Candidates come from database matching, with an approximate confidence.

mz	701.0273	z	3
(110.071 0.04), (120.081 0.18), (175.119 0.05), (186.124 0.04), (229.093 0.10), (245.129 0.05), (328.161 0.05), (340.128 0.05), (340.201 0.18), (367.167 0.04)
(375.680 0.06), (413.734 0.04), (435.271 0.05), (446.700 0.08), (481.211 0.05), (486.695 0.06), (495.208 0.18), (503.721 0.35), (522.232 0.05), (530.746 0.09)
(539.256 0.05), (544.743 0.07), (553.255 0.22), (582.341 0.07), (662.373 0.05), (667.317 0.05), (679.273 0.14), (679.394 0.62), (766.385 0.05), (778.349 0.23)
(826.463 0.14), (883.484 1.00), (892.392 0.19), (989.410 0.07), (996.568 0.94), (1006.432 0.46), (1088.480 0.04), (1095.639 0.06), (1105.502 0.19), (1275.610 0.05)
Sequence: SDHPNQVNNVLGFPFIFR
Assignment confidence: high
Mods: none
Chemical formula: C97H141N27O26
Calculated monoisotopic mass: 2100.0541 Da
Bond coverage: 11 of 17
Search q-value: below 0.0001
Source protein: Malic protein NAD-binding protein (Celly_1875, F0RCK1)
Location: 311-328
Species: Cellulophaga lytica
Neutral mass: 2100.060 Da
Order not fixed by the main ion series: S1-H3, P4-V7, I16-F17
Assignments:
(110.071 0.04) <imm. H>, (120.081 0.18) <imm. F>, (175.119 0.05) <y1>, (186.124 0.04) <unknown>, (229.093 0.10) <int. NN>, (245.129 0.05) <int. FP>, (328.161 0.05) <int. VNN>, (340.128 0.05) <b3>, (340.201 0.18) <y5²⁺>, (367.167 0.04) <unknown>
(375.680 0.06) <unknown>, (413.734 0.04) <y6²⁺>, (435.271 0.05) <y3>, (446.700 0.08) <b8²⁺>, (481.211 0.05) <unknown>, (486.695 0.06) <unknown>, (495.208 0.18) <b9-NH3²⁺>, (503.721 0.35) <b9²⁺>, (522.232 0.05) <unknown>, (530.746 0.09) <unknown>
(539.256 0.05) <unknown>, (544.743 0.07) <b10-NH3²⁺>, (553.255 0.22) <b10²⁺>, (582.341 0.07) <y4>, (662.373 0.05) <unknown>, (667.317 0.05) <int. PNQVNN>, (679.273 0.14) <unknown>, (679.394 0.62) <y5>, (766.385 0.05) <unknown>, (778.349 0.23) <b7>
(826.463 0.14) <y6>, (883.484 1.00) <y7>, (892.392 0.19) <b8>, (989.410 0.07) <b9-NH3>, (996.568 0.94) <y8>, (1006.432 0.46) <b9>, (1088.480 0.04) <b10-NH3>, (1095.639 0.06) <y9>, (1105.502 0.19) <b10>, (1275.610 0.05) <b12>

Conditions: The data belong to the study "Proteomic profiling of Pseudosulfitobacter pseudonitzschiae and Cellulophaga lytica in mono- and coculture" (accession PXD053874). Species listed for the study: Cellulophaga lytica and Pseudosulfitobacter pseudonitzschiae. The study examines how coculture on agar affects the proteomes of the marine bacteria Pseudosulfitobacter pseudonitzschiae SW and Cellulophaga lytica PlyA2, which interact through microbial hitchhiking. Monocultures of each strain and cocultures were grown on rich marine agar, with four biological replicate plates per condition, and analysed by label-free shotgun proteomics. Conditions of this sample: material: cells from agar colonies; medium: RMAR agar (1.2% agar). Protease: trypsin. Fragmentation: HCD; instrument: Orbitrap Exploris 480.